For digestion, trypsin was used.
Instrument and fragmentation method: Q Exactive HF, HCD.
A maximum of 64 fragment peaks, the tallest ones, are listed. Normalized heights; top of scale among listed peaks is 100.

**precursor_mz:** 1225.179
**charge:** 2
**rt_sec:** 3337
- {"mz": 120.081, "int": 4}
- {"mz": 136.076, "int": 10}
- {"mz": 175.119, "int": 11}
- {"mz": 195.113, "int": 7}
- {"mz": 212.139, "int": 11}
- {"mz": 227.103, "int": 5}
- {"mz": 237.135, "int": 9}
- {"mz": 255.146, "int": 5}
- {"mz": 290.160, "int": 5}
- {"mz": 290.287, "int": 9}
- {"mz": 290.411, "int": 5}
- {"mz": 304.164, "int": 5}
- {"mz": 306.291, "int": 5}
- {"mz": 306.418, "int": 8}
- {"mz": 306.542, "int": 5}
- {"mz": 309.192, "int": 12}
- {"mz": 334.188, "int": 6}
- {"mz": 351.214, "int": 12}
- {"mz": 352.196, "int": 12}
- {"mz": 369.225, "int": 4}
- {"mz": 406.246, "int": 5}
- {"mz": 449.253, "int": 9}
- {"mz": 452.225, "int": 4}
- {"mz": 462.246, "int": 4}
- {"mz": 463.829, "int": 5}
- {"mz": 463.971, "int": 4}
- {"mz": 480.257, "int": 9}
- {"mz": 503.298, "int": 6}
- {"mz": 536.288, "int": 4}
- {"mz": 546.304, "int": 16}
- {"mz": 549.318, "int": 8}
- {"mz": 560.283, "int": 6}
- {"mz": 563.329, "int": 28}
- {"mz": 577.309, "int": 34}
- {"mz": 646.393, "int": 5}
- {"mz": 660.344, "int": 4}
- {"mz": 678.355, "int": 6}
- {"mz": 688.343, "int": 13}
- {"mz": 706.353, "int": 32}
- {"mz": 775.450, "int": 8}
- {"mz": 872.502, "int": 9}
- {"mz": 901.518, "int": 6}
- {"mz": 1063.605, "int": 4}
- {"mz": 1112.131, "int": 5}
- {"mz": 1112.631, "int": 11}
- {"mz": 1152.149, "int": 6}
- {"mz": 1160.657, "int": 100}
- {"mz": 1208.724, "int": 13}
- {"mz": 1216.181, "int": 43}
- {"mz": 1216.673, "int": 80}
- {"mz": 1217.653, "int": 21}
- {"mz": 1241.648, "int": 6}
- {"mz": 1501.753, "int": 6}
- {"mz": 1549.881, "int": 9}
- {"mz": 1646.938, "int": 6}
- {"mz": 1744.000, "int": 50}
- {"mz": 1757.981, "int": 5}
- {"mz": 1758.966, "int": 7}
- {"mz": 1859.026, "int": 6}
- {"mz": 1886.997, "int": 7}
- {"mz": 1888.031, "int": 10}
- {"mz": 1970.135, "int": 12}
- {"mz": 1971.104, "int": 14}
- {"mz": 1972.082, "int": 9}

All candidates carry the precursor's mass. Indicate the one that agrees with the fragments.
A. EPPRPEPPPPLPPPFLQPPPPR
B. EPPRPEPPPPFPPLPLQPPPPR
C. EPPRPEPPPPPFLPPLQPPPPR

Answer: B
Matched b and y ions by option: 17 for A, 20 for B and 18 for C.

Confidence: 0.99
Peak annotations: y1 (175.119), y3 (369.225), y5 (563.329), y8 (901.518), y11 (1208.724), y14 (1549.881), y14²⁺ (775.450), y15 (1646.938), y16 (1744.000), y16²⁺ (872.502), y19²⁺ (1063.605), y20²⁺ (1112.131), y21²⁺ (1160.657), b2 (227.103), b4 (480.257), b5 (577.309), b6 (706.353), b11 (1241.648), b16 (1758.966), b17 (1886.997), y2-NH3 (255.146), y3-H2O (351.214), y3-NH3 (352.196), y4-NH3 (449.253), y5-NH3 (546.304), y21-NH3²⁺ (1152.149), b4-H2O (462.246), b5-NH3 (560.283), b6-H2O (688.343), a5 (549.318), a6 (678.355), a17 (1859.026), parent-H2O²⁺ (1216.181), parent-NH3²⁺ (1216.673), PP internal (195.113), PPPPF internal (536.288), PPLPLQ internal (646.393), immonium F (120.081), y20²⁺ 13C (1112.631)